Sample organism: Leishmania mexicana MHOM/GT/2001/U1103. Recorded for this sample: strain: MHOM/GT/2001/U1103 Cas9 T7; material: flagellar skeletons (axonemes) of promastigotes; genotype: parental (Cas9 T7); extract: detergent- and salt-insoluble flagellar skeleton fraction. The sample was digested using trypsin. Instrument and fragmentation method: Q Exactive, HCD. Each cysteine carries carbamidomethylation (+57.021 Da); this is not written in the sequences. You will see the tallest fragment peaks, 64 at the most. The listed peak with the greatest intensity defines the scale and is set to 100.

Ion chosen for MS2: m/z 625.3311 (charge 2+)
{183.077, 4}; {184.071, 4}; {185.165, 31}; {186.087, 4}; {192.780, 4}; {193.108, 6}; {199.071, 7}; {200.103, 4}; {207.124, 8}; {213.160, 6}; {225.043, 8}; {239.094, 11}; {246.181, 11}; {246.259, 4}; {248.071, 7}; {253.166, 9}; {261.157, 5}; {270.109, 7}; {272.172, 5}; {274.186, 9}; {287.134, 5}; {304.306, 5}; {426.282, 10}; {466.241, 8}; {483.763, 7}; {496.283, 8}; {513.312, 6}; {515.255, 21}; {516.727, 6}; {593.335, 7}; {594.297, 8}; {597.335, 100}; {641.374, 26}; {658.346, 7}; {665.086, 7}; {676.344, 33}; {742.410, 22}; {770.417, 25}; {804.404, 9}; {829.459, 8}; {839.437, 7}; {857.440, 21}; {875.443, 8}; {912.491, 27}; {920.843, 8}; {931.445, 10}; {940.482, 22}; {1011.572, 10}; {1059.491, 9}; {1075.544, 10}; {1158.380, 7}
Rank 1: RVVASQESM[Oxidation]VK
Match probability: 99%
Mods: oxidation on M9 | Theoretical neutral mass: 1248.6496 Da | Precursor error: -1.6 ppm | Explained intensity: 25% | Taxon: Leishmania mexicana | Order not fixed by the main ion series: R1-A4, V10-K11
Identified fragments:
246.181,y2
426.282,b4
513.312,b5
641.374,b6
770.417,b7
857.440,b8
1075.544,y10-H2O
496.283,b5-NH3
839.437,b8-H2O
940.482,b9-CH4SO
593.335,precursor-CH4SO++